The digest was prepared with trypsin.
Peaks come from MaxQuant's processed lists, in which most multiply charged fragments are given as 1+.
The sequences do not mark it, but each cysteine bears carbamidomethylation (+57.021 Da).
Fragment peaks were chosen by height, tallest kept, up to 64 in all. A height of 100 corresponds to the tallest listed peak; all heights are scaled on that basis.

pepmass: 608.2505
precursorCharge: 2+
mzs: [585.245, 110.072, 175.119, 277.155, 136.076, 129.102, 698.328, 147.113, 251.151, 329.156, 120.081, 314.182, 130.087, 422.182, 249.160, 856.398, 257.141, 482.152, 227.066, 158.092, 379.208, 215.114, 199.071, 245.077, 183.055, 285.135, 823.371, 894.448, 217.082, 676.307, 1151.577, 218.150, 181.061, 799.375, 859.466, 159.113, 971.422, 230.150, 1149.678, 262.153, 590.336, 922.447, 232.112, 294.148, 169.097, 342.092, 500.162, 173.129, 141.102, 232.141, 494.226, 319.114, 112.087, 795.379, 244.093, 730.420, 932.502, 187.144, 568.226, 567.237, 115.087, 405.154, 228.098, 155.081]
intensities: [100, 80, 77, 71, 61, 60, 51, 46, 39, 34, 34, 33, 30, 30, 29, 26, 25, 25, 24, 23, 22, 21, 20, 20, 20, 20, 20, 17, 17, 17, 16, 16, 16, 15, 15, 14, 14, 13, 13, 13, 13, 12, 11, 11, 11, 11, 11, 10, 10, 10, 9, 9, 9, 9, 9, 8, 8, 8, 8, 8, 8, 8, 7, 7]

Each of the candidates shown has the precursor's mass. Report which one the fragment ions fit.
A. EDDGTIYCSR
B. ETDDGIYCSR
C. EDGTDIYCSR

EDDGTIYCSR, choice A. b and y ions with a match: 9 for A, 5 for B and 7 for C.

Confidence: confident, 99%
Identified fragments: 585.245 = y4, 175.119 = y1, 136.076 = imm(Y), 698.328 = y5, 422.182 = y3, 856.398 = y7, 227.066 = b2-H2O, 158.092 = y1-NH3, 245.077 = b2, 217.082 = a2, 799.375 = y6, 971.422 = y8, 262.153 = y2, 342.092 = b3-H2O, 500.162 = b5-H2O, 112.087 = imm(R-NH3), 567.237 = y4-H2O, 405.154 = y3-NH3